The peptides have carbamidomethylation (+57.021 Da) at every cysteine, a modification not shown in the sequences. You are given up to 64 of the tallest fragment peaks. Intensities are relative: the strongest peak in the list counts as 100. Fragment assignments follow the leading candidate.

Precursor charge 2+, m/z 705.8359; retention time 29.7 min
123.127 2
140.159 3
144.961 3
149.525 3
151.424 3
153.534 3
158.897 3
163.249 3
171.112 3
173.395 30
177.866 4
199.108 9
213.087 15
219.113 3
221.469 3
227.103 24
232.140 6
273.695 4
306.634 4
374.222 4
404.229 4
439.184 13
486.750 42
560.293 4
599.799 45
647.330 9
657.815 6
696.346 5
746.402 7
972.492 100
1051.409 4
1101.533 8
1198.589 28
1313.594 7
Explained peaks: 374.222 y3; 560.293 y4; 647.330 y5; 746.402 y6; 972.492 y8; 486.750 y8++; 1101.533 y9; 1198.589 y10; 599.799 y10++; 1313.594 y11; 213.087 b2; 439.184 b4; 199.108 internal PE-CO; 227.103 internal PE
Possible sequences:
1) PDPEPEVSWQAR 0.99
Modifications: none
Precursor mass error: -0.2 ppm
Protein: NAD-specific glutamate dehydrogenase (gdhB, A0A0D8FYP6)
Location: 990-1001

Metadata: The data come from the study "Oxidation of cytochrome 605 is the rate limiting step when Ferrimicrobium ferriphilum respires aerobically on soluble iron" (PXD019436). The analysed material came from Ferrimicrobium acidiphilum DSM 19497. Sample details: run type: fraction series; strain: DSM 19497; material: cells; fraction: basic reverse phase fraction 03. Proteolytic enzyme: trypsin. MS2 spectra: HCD, acquired on Orbitrap Fusion.